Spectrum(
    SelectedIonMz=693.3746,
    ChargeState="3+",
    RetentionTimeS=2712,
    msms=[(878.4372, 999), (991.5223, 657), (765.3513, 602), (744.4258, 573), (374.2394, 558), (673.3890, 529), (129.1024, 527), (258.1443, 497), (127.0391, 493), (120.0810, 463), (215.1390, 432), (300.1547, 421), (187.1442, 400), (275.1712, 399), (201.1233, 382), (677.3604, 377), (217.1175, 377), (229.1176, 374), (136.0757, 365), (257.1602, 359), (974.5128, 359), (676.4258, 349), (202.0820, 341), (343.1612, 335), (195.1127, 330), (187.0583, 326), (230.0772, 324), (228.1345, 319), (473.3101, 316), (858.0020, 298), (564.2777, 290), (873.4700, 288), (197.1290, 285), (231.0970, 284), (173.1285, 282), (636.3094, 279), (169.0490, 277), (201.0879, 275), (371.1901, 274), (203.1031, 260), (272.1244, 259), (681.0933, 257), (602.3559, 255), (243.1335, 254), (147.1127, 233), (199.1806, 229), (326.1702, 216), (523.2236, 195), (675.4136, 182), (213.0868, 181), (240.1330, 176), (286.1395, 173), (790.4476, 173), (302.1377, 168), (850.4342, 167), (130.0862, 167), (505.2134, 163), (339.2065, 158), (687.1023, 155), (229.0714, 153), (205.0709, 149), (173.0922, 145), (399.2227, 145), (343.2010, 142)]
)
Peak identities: {"y1 +K": 147.1127, "y2 +Q": 275.1712, "y3 +V": 374.2394, "y4 +V": 473.3101, "y5 +E": 602.3559, "y6 +A": 673.3890, "y7 +A": 744.4258, "y8 +E": 873.4700, "y9 +T": 974.5128, "b2 +SN": 202.0820, "b5 +PSH": 523.2236, "b6 +I": 636.3094, "b7 +E": 765.3513, "b8 +L": 878.4372, "b9 +I": 991.5223, "y1-H2O": 129.1024, "y1-NH3": 130.0862, "y2-H2O": 257.1602, "y2-NH3": 258.1443, "b5-H2O": 505.2134, "EAA internal": 272.1244, "AEV internal": 300.1547, "AAEV internal": 371.1901, "AEVV internal": 399.2227, "PSHIE internal": 564.2777, "PSHIEL internal": 677.3604}
Peptide candidates:
1) SNPSHIELILTEAAEVVQK, high
Theoretical neutral mass: 2077.1055 Da; Precursor mass error: -1.7 ppm; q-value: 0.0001; Measured neutral mass: 2077.102 Da; Order taken from the database: S1-N2, P3-H5

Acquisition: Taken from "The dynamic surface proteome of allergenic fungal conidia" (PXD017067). Sample details: organism: Alternaria alternata; material: resting conidia. Protein digestion was performed with trypsin. For these measurements the instrument was Q Exactive.